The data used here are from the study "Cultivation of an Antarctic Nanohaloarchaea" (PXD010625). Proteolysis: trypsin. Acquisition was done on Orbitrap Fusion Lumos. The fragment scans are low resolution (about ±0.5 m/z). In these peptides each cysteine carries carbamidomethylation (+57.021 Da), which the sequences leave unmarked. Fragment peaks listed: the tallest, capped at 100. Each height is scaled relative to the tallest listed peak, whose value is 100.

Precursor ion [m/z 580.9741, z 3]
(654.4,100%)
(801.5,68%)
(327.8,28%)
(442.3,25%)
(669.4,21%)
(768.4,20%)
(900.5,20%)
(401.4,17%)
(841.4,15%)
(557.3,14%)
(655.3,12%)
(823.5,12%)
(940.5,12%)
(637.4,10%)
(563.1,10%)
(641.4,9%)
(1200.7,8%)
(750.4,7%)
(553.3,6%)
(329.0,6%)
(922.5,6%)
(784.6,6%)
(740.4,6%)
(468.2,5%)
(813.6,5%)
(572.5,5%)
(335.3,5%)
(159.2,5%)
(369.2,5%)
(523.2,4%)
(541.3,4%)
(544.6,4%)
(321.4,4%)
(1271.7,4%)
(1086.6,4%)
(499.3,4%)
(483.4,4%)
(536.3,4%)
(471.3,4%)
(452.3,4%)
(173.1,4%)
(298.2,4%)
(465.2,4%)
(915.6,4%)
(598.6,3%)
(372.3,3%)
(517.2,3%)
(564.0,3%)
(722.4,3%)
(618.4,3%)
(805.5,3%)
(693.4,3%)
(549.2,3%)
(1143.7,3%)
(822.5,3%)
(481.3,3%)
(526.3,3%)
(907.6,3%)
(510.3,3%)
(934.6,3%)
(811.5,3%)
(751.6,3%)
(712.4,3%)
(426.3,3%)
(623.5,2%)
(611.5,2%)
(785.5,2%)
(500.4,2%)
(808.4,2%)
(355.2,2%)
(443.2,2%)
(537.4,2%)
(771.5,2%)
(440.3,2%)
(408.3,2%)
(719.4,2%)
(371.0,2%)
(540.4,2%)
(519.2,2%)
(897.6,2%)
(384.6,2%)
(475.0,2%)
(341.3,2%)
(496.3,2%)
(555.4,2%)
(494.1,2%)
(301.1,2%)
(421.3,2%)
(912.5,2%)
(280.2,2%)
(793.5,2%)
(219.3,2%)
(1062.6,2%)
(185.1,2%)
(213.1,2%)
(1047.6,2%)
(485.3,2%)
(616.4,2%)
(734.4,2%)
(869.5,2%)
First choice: TAPSLAGGWVFPDLGPR
Certainty: almost certain, 99%
Modified residues: none; Molecular formula: C81H121N21O22; Mass error: +0.6 ppm
Marked peaks: 442.3 -> y_4; 557.3 -> y_5; 654.4 -> y_6; 327.8 -> y_6 2+; 801.5 -> y_7; 401.4 -> y_7 2+; 900.5 -> y_8; 1086.6 -> y_9; 1143.7 -> y_10; 572.5 -> y_10 2+; 1200.7 -> y_11; 1271.7 -> y_12; 173.1 -> b_2; 541.3 -> b_6; 841.4 -> b_9; 940.5 -> b_10; 452.3 -> b_5-H2O; 823.5 -> b_9-H2O; 641.4 -> b_13-H2O 2+; 637.4 -> y_6-NH3 or b_8-H2O; 159.2 -> imm W; 443.2 -> y_4 M+1